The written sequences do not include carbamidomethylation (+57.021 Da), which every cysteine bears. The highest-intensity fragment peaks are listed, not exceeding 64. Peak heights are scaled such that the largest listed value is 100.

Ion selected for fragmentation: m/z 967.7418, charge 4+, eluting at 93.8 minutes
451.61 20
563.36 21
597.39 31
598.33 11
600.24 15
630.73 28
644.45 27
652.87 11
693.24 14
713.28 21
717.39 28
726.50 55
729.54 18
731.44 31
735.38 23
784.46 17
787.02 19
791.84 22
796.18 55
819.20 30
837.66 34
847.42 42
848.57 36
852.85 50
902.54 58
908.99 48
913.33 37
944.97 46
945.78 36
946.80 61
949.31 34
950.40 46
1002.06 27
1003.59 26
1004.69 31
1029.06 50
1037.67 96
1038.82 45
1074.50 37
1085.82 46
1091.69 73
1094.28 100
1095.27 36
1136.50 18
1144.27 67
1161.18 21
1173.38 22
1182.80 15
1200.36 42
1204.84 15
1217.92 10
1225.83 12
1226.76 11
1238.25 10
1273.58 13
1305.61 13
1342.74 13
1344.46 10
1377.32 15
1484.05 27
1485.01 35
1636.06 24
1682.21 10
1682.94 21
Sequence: [-17.0265]-QELNEPPKQSTSFLVLQEILESDGKGDPNKPSGFR
Confidence: good
Calculated monoisotopic mass: 3866.9327 Da; Bonds covered: 11 of 34; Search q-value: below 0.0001; Order not fixed by the main ion series: Q1-E5, P6-S12, Q17-E18, I19-E21, S22-K25, G26-D27, P28-K30, P31-R35
Matched peaks: 563.36: y5, 902.54: y8, 1074.50: y10, 731.44: y14^2+, 908.99: y17^2+, 1037.67: y19^2+, 1094.28: y20^2+, 1200.36: y22^2+, 1273.58: y23^2+, 597.39: b5, 735.38: b13^2+, 791.84: b14^2+, 1484.05: b27^2+, 1305.61: b12-17 or b23^2+, 598.33: b5 isotope

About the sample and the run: The runs appear to be MaxQuant result tables from an Orbitrap Elite acquisition labelled 'Sol', possibly a soluble fraction, numbered 2 to 6. The proteins underwent trypsin digestion. Low-resolution MS/MS; allow 0.5 m/z on fragment masses.